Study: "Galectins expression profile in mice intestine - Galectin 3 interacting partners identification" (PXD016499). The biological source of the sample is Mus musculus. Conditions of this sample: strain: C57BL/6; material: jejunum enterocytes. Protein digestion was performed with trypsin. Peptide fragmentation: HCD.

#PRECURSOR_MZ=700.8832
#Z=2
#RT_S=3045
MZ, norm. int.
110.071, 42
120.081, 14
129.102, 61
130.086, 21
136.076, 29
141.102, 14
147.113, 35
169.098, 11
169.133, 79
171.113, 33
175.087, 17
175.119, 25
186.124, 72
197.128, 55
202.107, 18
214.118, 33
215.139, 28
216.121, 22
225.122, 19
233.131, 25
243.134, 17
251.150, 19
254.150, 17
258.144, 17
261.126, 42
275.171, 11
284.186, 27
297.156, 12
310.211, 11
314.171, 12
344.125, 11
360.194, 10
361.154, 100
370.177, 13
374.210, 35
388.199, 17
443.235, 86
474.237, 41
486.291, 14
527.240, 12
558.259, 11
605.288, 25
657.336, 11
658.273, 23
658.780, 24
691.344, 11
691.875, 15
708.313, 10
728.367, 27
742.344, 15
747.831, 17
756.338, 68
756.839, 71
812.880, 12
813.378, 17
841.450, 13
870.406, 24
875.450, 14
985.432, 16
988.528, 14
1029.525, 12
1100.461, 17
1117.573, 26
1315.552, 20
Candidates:
* [Acetyl]-LKELEESAAIQK (35%)
Observed mass: 1399.752 Da
Fragment assignments: 129.102 (y1-H2O), 147.113 (y1), 1117.573 (y10), 130.086 (y1-NH3), 258.144 (y2-NH3), 691.875 (precursor-H2O++), 988.528 (y9), 875.450 (y8), 275.171 (y2)